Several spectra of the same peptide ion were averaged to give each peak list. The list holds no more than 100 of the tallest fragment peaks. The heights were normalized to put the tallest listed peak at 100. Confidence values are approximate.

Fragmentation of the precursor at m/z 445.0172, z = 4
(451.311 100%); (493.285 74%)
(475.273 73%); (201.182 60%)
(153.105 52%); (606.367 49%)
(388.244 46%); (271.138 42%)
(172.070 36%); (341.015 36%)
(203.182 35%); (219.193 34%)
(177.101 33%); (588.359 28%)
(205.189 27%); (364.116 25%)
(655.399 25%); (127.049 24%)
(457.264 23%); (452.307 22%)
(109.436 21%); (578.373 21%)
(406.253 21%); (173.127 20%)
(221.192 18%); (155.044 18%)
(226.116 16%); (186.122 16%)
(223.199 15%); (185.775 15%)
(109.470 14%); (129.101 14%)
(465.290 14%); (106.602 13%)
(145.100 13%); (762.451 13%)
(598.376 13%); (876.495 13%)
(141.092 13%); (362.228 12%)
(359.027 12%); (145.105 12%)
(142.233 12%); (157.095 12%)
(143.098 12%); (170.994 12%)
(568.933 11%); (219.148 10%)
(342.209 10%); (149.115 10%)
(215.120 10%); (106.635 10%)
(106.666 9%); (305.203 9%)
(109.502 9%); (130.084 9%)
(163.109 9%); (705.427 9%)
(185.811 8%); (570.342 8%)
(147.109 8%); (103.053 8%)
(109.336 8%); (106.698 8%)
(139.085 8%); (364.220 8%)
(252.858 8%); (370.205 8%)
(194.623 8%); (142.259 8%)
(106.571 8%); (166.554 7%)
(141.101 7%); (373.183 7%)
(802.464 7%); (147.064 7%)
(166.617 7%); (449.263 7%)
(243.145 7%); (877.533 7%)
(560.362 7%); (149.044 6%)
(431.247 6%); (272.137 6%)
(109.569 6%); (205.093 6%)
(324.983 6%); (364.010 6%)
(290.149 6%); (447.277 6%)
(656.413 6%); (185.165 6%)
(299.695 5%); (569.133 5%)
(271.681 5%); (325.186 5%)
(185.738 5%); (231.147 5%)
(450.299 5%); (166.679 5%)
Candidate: [+304.2054]-TSIVGNVFGFK[+304.2054] [secure, 99%]
Mods: an iTRAQ 8-plex tag on the N-terminus and an iTRAQ 8-plex tag on K11; Molecular formula: C69[13C]14H133N19[15N]2O21; Calculated monoisotopic mass: 1776.0395 Da; Intensity explained: 34%; Backbone bonds with an ion: 10 of 10; Protein match: Ribulose bisphosphate carboxylase large chain (rbcL, O03042); Species: Arabidopsis thaliana; Order taken from the database: none
Assignments:
int(VGN) 271.138
int(VGN) iso1 272.137
y2^2 299.695
intact tag 305.203
int(VGNV) 370.205
b1 406.253
y1 451.311
y1 iso1 452.307
a2 465.290
b2-H2O 475.273
b2 493.285
a3 578.373
b3-H2O 588.359
y2 598.376
b3 606.367
y3 655.399
y3 iso1 656.413
b4 705.427
b5 762.451
y4 802.464
b6 876.495

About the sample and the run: The analysed material came from Arabidopsis thaliana. Ion dissociation was performed by HCD.